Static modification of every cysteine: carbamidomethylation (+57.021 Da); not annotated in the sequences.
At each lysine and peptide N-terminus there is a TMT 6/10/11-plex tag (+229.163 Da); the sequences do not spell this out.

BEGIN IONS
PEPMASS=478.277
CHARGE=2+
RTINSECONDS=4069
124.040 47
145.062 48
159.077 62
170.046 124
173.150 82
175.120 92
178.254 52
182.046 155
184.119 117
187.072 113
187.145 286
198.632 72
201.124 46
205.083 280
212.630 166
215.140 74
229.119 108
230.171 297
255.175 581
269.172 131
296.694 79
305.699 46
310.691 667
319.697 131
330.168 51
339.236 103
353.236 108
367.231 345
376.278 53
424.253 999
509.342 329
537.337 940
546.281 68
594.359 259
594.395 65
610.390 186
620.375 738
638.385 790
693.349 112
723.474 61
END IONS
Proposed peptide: HGLTIDA
Probability correct: 95%
Intensity explained: 72%
Bond coverage: 5 of 6
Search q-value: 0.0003
Species: Desulfitobacterium hafniense
Termini: one end was not made by the enzyme
Order taken from the database: D6-A7
Assignments:
| m/z | ion |
|---|---|
| 187.072 | y2-18 |
| 187.145 | LT-28 internal |
| 201.124 | ID-28 internal |
| 205.083 | y2 |
| 215.140 | LT internal |
| 229.119 | ID internal |
| 230.171 | whole tag |
| 310.691 | b4-18^2+ |
| 319.697 | b4^2+ |
| 330.168 | TID internal |
| 339.236 | a1 |
| 367.231 | b1 |
| 424.253 | b2 |
| 509.342 | a3 |
| 537.337 | b3 |
| 610.390 | a4 |
| 620.375 | b4-18 |
| 638.385 | b4 |

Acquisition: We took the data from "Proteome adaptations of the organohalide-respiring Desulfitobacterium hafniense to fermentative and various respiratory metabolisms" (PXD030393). The sample was sourced from Desulfitobacterium hafniense DCB-2. Digest: trypsin. Spectra from Orbitrap Fusion Lumos, fragmentation method HCD.